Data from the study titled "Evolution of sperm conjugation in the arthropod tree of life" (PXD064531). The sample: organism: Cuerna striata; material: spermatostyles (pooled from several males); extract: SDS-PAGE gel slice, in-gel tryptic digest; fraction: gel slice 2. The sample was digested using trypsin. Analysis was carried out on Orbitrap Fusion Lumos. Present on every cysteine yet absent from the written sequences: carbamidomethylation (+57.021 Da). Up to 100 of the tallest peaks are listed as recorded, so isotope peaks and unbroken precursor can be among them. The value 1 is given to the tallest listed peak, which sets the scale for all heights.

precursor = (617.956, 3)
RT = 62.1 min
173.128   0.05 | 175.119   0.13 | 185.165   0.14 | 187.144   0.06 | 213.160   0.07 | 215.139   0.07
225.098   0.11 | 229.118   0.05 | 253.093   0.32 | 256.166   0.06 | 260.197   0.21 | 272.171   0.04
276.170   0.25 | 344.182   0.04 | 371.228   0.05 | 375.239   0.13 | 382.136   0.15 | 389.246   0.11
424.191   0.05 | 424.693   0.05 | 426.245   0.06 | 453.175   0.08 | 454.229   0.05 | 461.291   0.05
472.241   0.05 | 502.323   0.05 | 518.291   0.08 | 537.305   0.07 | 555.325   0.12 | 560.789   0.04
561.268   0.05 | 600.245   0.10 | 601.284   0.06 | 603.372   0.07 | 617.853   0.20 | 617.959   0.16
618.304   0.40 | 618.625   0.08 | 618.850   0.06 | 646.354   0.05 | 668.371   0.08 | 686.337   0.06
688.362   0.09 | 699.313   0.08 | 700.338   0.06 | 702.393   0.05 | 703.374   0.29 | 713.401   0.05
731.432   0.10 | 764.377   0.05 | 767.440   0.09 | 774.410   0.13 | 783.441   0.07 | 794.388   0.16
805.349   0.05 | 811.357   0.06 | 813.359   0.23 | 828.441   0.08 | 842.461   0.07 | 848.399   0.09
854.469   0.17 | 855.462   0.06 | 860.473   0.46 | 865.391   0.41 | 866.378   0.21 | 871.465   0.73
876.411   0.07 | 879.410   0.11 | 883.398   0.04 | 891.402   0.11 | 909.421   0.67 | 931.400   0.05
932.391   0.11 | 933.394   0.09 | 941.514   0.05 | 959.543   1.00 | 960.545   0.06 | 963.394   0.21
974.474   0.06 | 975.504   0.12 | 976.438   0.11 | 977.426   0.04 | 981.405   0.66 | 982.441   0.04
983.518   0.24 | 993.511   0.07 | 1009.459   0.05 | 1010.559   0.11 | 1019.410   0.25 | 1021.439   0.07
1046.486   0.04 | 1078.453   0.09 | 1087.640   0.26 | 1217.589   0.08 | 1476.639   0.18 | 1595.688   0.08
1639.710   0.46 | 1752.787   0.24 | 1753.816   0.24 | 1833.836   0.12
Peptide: VLYSHLDDPAGQEITR, carrying a calcium ion in place of two protons (+37.947 Da) at an undetermined site [strong]
Observed mass: 1850.846 Da
Fragment annotation:
| m/z | ion |
|---|---|
| 175.12 | y1 |
| 276.17 | y2 |
| 389.25 | y3 |
| 518.29 | y4 |
| 646.35 | y5 |
| 703.37 | y6 |
| 774.41 | y7 |
| 871.47 | y8 |
| 1476.64 | y13 |
| 1639.71 | y14 |
| 1752.79 | y15 |
| 213.16 | b2 |
| 713.40 | b6 |
| 866.38 | b7 |
| 981.41 | b8 |
| 1078.45 | b9 |
| 811.36 | y14-H2O++ |
| 963.39 | b8-H2O |
| 185.17 | a2 |
| 617.96 | precursor+++ |
| 344.18 | internal EIT |
| 472.24 | internal QEIT |